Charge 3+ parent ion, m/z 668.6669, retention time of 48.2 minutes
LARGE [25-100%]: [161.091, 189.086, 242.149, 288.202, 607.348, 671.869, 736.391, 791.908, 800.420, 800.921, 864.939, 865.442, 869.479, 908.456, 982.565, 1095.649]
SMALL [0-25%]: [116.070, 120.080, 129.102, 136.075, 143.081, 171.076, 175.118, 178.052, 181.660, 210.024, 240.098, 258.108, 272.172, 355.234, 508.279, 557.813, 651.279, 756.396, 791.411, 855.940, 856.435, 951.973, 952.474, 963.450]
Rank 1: TSSEQEEVVEALREEIR 99%
Mods: none
Elemental formula: C82H138N24O34
Bonds covered: 11 of 16
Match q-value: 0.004
Protein match: Mitogen-activated protein kinase kinase kinase 1 (Map3k1, P53349)
Neutral mass: 2002.979 Da
Peak annotations:
y1 +R	175.118
y2 +I	288.202
y8++	508.279
y9++ +V	557.813
y10++ +V	607.348
y11++ +E	671.869
y12++ +E	736.391
y13++ +Q	800.420
y14++ +E	864.939
y15++ +S	908.456
y16++ +S	951.973
b2 +TS	189.086
y7-NH3	869.479
y13-H2O++	791.411
y13-NH3++	791.908
y14-H2O++	855.940
y14-NH3++	856.435
b2-H2O	171.076
b3-H2O	258.108
a2	161.091
y13++ M+1	800.921
y14++ M+1	865.442
y16++ M+1	952.474

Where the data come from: Material from Mus musculus was analysed. Sample conditions: material: keratinocytes; genotype: Cre-inducible TurboID-MAP3K1 transgenic. Protein digestion was performed with trypsin. Instrument used: Orbitrap Eclipse. Fragmentation used: HCD.